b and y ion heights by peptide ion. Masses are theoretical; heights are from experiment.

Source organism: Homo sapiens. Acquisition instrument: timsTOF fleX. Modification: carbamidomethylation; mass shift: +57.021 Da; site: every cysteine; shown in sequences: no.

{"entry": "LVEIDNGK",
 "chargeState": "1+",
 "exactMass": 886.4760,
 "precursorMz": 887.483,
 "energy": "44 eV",
 "peakList": [[675.331,100,"y6"],[433.204,83,"y4"],[570.313,71,"b5"],[318.177,63,"y3"],[342.202,49,"b3"],[546.288,49,"y5"],[684.356,49,"b6"],[741.378,41,"b7"]]}

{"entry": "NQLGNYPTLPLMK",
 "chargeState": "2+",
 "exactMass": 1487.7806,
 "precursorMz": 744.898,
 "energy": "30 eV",
 "peakList": [[799.475,100,"y7"],[690.321,96,"b6"],[1001.505,48,"b9"],[1246.686,48,"y11"],[488.290,43,"y4"],[1133.602,30,"y10"],[962.538,26,"y8"],[702.422,12,"y6"],[1076.581,12,"y9"]]}

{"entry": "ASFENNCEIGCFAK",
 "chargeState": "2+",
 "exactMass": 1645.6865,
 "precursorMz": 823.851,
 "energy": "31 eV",
 "peakList": [[582.270,100,"y5"],[984.428,79,"y8"],[663.273,75,"b6"],[695.354,75,"y6"],[525.249,58,"y4"],[824.397,52,"y7"],[1098.471,51,"y9"],[1122.452,46,"b10"],[306.145,45,"b3"],[435.187,44,"b4"],[549.230,33,"b5"],[823.304,31,"b7"],[1282.483,31,"b11"],[1341.556,31,"y11"],[365.218,30,"y3"],[1488.625,26,"y12"],[1212.514,23,"y10"],[218.150,17,"y2"],[1065.431,15,"b9"],[952.346,14,"b8"],[1429.551,6,"b12"]]}